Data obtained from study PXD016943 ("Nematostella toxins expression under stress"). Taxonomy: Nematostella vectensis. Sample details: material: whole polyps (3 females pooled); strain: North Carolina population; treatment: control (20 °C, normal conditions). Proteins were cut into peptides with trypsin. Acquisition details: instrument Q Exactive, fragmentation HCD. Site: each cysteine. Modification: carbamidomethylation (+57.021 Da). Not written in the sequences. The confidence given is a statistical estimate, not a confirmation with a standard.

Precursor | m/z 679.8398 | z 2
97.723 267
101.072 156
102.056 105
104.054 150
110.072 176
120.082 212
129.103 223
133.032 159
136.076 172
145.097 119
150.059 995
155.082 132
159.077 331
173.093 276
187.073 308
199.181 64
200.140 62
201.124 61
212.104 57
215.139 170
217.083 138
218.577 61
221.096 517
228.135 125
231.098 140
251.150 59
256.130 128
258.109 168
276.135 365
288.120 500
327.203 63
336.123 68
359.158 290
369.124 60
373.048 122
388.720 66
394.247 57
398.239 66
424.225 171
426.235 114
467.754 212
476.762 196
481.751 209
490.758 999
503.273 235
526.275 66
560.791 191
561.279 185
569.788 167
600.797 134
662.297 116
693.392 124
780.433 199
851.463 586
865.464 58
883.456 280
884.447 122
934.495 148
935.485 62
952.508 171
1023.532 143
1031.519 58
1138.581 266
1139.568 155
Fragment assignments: 150.06 [y1], 851.46 [b9], 221.10 [y2], 288.12 [int(TAD)], 159.08 [b2], 187.07 [int(AD)], 359.16 [int(ATAD)], 173.09 [int(AT)], 1138.58 [b12], 503.27 [b11-H2O^2], 467.75 [b10-H2O^2], 780.43 [b8], 476.76 [b10^2], 560.79 [b12-H2O^2], 561.28 [b12-NH3^2], 952.51 [b10], 424.23 [b5], 258.11 [int(ADA)], 569.79 [b12^2], 104.05 [imm(M)], 934.50 [b10-H2O], 600.80 [y12^2], 155.08 [int(GP)], 256.13 [b3], 228.14 [a3], 145.10 [int(AT-CO)], 426.24 [b9^2], 336.12 [y3], 935.49 [b10-NH3], 200.14 [int(AK)], 394.25 [int(PPAK)]
Best candidate: TGPPAKDLATADAM
Probability: 0.99
Monoisotopic mass: 1357.6548 Da
Error: +7.6 ppm
Matched intensity: 58%
Bonds covered: 9 of 13
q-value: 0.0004
Taxon: Nematostella vectensis
Order not fixed by the main ion series: T1-G2, P4-A5, K6-L8